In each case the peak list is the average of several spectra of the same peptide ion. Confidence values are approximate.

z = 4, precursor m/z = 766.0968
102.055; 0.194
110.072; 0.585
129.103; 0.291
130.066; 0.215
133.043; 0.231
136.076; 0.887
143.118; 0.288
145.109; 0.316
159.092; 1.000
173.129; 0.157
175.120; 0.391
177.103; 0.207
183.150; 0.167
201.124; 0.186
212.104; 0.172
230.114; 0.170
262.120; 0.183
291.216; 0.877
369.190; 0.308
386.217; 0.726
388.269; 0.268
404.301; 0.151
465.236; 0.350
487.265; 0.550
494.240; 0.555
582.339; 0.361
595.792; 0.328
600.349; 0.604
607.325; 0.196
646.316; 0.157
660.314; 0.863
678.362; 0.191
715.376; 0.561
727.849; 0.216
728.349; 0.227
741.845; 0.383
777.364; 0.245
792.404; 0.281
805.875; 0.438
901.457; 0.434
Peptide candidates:
- [iTRAQ4plex]-AYDIANHFNEYAGFNC[Carbamidomethyl]EWDLTPNR (99%)
Modifications: an iTRAQ 4-plex tag on the N-terminus and carbamidomethylation on C16
Elemental formula: C134[13C]3H189N36[15N]O42S
Theoretical neutral mass: 3060.3583 Da
Share of listed intensity explained: 76%
Cleavages seen: 16 of 23
Residues whose order the peaks leave open: A1-D3, F8-N9, F14-E17, P22-N23
Marked peaks:
175.120 y1
386.217 y3
487.265 y4
600.349 y5
715.376 y6
901.457 y7
494.240 b3
607.325 b4
678.362 b5
792.404 b6
465.236 b7(2+)
595.792 b9(2+)
660.314 b10(2+)
741.845 b11(2+)
777.364 b12(2+)
805.875 b13(2+)
369.190 y3-NH3
582.339 y5-H2O
212.104 int. PN
262.120 int. FN
102.055 imm. E
110.072 imm. H
133.043 imm. C(cam)
136.076 imm. Y
159.092 imm. W
145.109 whole tag

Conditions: The sample under study is from Plasmodium falciparum. Frag. method: HCD.